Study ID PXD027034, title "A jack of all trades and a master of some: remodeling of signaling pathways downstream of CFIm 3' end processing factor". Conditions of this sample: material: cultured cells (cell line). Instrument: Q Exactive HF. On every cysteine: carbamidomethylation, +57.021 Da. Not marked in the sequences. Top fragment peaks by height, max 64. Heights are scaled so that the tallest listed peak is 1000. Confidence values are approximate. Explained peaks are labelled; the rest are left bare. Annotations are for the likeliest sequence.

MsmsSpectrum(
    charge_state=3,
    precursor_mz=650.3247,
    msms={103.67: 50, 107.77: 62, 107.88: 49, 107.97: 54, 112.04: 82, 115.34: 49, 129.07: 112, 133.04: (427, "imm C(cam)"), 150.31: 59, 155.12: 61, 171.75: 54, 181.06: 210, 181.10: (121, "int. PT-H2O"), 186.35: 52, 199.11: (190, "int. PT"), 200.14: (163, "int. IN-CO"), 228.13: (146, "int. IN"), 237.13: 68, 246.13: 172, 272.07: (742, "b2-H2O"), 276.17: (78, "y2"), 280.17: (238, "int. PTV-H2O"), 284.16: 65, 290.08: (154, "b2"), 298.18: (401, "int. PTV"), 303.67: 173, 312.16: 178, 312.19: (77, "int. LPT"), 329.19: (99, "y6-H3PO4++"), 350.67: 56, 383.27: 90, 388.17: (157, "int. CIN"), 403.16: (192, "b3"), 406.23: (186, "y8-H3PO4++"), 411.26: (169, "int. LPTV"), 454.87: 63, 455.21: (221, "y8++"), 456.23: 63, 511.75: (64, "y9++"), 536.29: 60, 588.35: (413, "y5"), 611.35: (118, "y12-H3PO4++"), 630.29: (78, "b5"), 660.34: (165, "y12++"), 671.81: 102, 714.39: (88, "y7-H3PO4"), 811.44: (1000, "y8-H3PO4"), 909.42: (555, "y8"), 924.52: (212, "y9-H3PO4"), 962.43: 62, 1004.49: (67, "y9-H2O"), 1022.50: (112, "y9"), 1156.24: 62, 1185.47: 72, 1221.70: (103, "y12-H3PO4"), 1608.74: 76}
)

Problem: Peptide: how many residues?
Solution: Residues: 17.

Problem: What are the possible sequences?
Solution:
1. (ac)-SCINLPTVLPGS(ph)PSKTR, very high, 99%

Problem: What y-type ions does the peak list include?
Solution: y2, y5, y8, y9 and y12.

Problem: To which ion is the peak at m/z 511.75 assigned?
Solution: The annotation at m/z 511.75 is y9++, which stands for the last 9 residues (LPGSPSKTR), charge 2+.

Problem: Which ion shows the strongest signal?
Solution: m/z 811.44 is identified as y8-H3PO4, representing the last 8 residues (PGSPSKTR), charge 1+ after loss of phosphoric acid.